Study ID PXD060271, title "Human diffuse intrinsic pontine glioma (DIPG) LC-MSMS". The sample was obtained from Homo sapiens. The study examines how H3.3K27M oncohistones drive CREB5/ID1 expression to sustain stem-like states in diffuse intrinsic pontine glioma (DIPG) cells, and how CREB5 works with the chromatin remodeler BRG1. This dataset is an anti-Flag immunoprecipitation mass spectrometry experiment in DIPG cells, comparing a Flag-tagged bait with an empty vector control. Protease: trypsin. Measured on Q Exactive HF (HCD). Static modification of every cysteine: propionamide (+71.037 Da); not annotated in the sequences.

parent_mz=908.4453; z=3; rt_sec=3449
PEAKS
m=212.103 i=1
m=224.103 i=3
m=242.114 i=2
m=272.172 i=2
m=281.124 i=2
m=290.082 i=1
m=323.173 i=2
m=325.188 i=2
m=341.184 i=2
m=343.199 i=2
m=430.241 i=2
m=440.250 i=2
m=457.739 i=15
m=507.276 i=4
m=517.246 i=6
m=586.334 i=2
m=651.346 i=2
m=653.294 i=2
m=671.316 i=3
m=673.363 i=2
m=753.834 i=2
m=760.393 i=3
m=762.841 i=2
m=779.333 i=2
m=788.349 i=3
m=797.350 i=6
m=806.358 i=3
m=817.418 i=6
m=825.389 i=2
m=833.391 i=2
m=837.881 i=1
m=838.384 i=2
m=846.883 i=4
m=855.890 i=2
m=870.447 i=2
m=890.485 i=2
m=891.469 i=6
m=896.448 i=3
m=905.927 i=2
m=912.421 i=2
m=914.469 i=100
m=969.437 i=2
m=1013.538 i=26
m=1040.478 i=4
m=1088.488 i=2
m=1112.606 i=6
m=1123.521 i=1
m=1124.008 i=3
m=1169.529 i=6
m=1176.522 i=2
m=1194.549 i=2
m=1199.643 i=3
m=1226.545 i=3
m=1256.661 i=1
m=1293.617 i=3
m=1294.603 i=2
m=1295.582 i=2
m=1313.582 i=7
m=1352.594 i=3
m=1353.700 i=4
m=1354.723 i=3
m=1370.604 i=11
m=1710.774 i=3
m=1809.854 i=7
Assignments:
272.172,y2+ +PR
430.241,y4+ +GT
586.334,y6+ +GV
673.363,y7+ +S
760.393,y8+ +S
817.418,y9+ +G
914.469,y10+ +P
457.739,y10++
1013.538,y11+ +V
507.276,y11++
1112.606,y12+ +V
1199.643,y13+ +S
1256.661,y14+ +G
1353.700,y15+ +P
343.199,b3+ +KVD
517.246,b4+ +C
671.316,b6+ +PG
825.389,b8+ +PG
912.421,b9+ +S
969.437,b10+ +G
1040.478,b11+ +A
1169.529,b12+ +E
1226.545,b13+ +G
1313.582,b14+ +S
1370.604,b15+ +G
762.841,b17++ +PG
806.358,b18++ +S
1710.774,b19+ +V
855.890,b19++
1809.854,b20+ +V
896.448,y10-H2O+
325.188,b3-H2O+
1295.582,b14-H2O+
1352.594,b15-H2O+
753.834,b17-H2O++
797.350,b18-H2O++
846.883,b19-H2O++
212.103,int. GPG
224.103,int. PGS-H2O
242.114,int. PGS
290.082,int. DC
341.184,int. PGSV
440.250,int. PGSVV
Leading candidate: KVDCPGPGSGAEGSGPGSVVPGSSGVGTPR
How sure: 99%
Modifications: only the fixed ones
Chemical formula: C112H183N35O42S
Error: +5.9 ppm
Share of listed intensity explained: 85%
Backbone bonds with an ion: 22 of 29
Source protein: Transcription initiation factor TFIID subunit 4 (TAF4, O00268)
Residues: 1019-1048
Taxon: Homo sapiens
Measured neutral mass: 2722.314 Da